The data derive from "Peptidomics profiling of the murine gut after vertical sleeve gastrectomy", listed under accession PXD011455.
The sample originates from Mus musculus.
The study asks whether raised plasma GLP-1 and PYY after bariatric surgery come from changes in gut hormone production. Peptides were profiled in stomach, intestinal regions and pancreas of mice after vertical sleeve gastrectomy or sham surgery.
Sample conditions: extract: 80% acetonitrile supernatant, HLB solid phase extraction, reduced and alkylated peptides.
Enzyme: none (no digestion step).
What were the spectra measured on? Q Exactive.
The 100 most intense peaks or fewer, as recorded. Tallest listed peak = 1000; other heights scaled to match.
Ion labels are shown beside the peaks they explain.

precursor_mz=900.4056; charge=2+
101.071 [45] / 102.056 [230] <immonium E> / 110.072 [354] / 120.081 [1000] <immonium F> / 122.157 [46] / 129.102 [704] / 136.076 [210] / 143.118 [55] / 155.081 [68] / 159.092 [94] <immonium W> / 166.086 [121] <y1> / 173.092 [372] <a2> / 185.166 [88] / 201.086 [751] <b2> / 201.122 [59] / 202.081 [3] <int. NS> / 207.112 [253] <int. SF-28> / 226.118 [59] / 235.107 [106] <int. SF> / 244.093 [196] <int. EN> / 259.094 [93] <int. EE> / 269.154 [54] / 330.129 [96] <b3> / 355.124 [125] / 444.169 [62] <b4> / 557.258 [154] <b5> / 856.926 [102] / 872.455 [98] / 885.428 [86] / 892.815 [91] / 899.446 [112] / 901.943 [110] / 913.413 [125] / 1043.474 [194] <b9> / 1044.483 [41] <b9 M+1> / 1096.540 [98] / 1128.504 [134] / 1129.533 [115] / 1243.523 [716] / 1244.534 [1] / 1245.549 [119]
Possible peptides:
#1 AEENLDTNRWGNSFF (near certain)
Chemical formula: C79H110N22O27 | Precursor error: +3.1 ppm | Share of listed intensity explained: 50% | Backbone bonds with an ion: 6 of 14 | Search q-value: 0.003 | Precursor neutral mass: 1798.797 Da